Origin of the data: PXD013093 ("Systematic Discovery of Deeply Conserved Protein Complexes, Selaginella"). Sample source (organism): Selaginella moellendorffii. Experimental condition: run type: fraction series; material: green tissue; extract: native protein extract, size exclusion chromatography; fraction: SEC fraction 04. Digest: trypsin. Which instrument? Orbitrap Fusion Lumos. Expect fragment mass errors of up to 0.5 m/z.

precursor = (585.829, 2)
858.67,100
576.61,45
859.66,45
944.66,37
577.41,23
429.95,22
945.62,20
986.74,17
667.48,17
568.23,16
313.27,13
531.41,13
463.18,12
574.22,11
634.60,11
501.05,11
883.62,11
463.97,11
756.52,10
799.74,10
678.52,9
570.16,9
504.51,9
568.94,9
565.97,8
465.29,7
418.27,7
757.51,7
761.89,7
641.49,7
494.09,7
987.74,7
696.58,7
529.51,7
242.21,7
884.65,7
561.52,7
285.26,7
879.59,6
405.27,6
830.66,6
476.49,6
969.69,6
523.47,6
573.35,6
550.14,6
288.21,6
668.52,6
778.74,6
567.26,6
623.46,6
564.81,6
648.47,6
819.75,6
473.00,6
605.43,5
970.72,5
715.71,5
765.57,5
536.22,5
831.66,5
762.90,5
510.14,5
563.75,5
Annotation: {"y2 +IR": 288.21, "y4 +TD": 504.51, "y5 +G": 561.52, "y6 +S": 648.47, "y8 +PL": 858.67, "y8++": 429.95, "y10 +GA": 986.74, "b3 +ALG": 242.21, "b4 +A": 313.27, "b6 +PL": 523.47, "b8 +SG": 667.48, "b10 +TD": 883.62, "y10-NH3": 969.69, "a4": 285.26, "prec-H2O++": 576.61, "b8 M+1": 668.52, "y8 M+1": 859.66, "b10 M+1": 884.65, "y10 M+1": 987.74}
Best candidate: ALGAPLSGTDIR
Estimated confidence: 99%
Chemical formula: C50H87N15O17
Explained intensity: 46%
Measured neutral mass: 1169.643 Da